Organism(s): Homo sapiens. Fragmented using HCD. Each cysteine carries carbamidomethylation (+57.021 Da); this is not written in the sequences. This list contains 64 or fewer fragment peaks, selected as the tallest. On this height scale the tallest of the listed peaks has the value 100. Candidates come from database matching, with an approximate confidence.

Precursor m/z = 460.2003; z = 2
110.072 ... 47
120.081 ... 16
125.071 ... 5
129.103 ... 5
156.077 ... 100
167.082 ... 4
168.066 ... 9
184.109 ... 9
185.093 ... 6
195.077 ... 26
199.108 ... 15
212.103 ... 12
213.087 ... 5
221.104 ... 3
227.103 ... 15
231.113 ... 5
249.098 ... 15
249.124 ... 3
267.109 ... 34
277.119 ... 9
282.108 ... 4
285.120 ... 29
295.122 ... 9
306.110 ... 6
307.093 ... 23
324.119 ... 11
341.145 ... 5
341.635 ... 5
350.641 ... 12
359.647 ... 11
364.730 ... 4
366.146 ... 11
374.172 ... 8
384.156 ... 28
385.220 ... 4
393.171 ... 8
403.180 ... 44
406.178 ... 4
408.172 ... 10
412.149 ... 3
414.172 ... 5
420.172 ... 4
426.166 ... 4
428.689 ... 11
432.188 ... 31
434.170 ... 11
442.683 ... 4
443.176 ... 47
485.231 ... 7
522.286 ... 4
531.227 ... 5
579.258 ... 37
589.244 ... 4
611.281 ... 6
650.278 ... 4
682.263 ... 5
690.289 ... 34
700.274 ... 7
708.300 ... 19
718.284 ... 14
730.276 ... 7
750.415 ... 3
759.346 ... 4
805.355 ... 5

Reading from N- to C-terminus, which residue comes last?
Residue: histidine (H).

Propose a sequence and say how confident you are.
NPEFFEH [0.99]

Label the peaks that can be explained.
mz,ion
156.077,y1
285.120,y2
432.188,y3
579.258,y4
708.300,y5
805.355,y6
403.180,y6 2+
212.103,b2
341.145,b3
267.109,y2-H2O
690.289,y5-H2O
195.077,b2-NH3
324.119,b3-NH3
184.109,a2
199.108,int. PE-CO
227.103,int. PE
249.124,int. EF-CO
277.119,int. EF
374.172,int. PEF
110.072,immonium H
120.081,immonium F